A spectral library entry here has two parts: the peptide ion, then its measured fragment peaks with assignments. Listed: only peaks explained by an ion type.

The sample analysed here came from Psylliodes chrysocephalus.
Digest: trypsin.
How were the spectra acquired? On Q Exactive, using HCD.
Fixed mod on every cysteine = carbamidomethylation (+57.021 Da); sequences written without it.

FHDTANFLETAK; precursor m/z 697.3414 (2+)
110.072[210] "imm H";
120.081[90] "imm F";
129.102[114] "y1-H2O";
130.085[59] "y1-NH3";
147.113[152] "y1";
218.150[109] "y2";
253.093[134] "internal-HD";
257.139[288] "a2";
285.134[1000] "b2";
319.197[162] "y3";
400.160[211] "b3";
448.240[101] "y4";
614.803[77] "y11-H2O++";
615.286[46] "b11-H2O++";
623.806[555] "y11++";
688.332[71] "precursor-H2O++";
688.835[84] "precursor-NH3++";
822.439[77] "y7";
833.363[93] "b7";
893.476[92] "y8";
994.522[200] "y9";
1109.545[632] "y10"
Assignment confidence: 99%

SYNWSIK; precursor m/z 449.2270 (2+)
84.082[22] "imm K-NH3";
86.097[63] "imm L/I";
87.056[53] "imm N";
129.102[37] "y1-H2O";
130.086[42] "y1-NH3";
136.076[147] "imm Y";
147.113[88] "y1";
159.092[12] "imm W";
223.108[1000] "a2";
251.103[92] "b2";
260.197[40] "y2";
273.135[28] "internal-NW-CO";
278.113[14] "internal-YN";
301.129[75] "internal-NW";
347.228[86] "y3";
365.147[11] "b3";
370.151[51] "internal-NWS-H2O";
388.159[27] "internal-NWS";
405.709[13] "y6++";
440.715[23] "precursor-NH3++";
533.307[59] "y4";
630.326[26] "y5-NH3";
647.351[202] "y5";
810.411[14] "y6"
Assignment confidence: 99%

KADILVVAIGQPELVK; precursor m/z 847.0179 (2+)
129.102[396] "y1-H2O";
130.086[94] "y1-NH3";
147.113[185] "y1";
200.140[121] "b2";
227.103[194] "internal-PE";
246.181[162] "y2";
297.155[165] "b3-H2O";
300.155[108] "internal-ADI";
315.166[352] "b3";
340.187[216] "internal-PEL";
342.201[133] "internal-DIL";
359.265[129] "y3";
400.256[235] "a4";
410.239[110] "b4-H2O";
413.238[124] "internal-ADIL";
428.250[428] "b4";
439.255[101] "internal-PELV";
441.273[99] "internal-DILV";
513.341[274] "a5";
527.319[123] "y10++";
541.334[472] "b5";
585.361[715] "y5";
612.410[219] "a6";
640.403[658] "b6";
739.471[456] "b7";
770.442[652] "y7";
810.509[329] "b8";
883.524[418] "y8";
923.595[278] "b9";
954.563[872] "y9";
1053.631[1000] "y10";
1108.675[279] "b11";
1152.698[715] "y11";
1265.782[471] "y12";
1493.903[95] "y14"
Assignment confidence: 99%

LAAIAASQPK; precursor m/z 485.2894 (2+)
70.066[127] "imm P";
84.081[96] "imm K-NH3";
86.097[1000] "imm L/I";
129.102[180] "y1-H2O";
147.112[105] "y1";
157.133[611] "a2";
185.128[726] "b2";
244.166[371] "y2";
256.166[510] "b3";
327.202[82] "internal-AAIA";
530.293[148] "y5";
601.331[540] "y6";
714.409[105] "y7";
785.451[170] "y8"
Assignment confidence: 99%

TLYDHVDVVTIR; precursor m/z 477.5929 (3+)
110.071[131] "imm H";
136.076[91] "imm Y";
175.119[119] "y1";
183.113[43] "internal-VT-H2O";
187.144[1000] "a2";
201.122[33] "internal-VT";
209.140[46] "internal-HV-CO";
215.139[107] "b2";
237.135[55] "internal-HV";
253.093[87] "internal-DH";
352.160[33] "internal-DHV";
389.251[113] "y3";
416.156[183] "internal-YDH";
469.774[293] "y8++";
488.318[101] "y4";
515.222[40] "internal-YDHV";
527.287[99] "y9++";
587.388[97] "y5";
599.813[82] "y10-H2O++";
608.819[293] "y10++";
665.360[70] "y11++";
702.415[300] "y6";
801.484[203] "y7"
Assignment confidence: 99%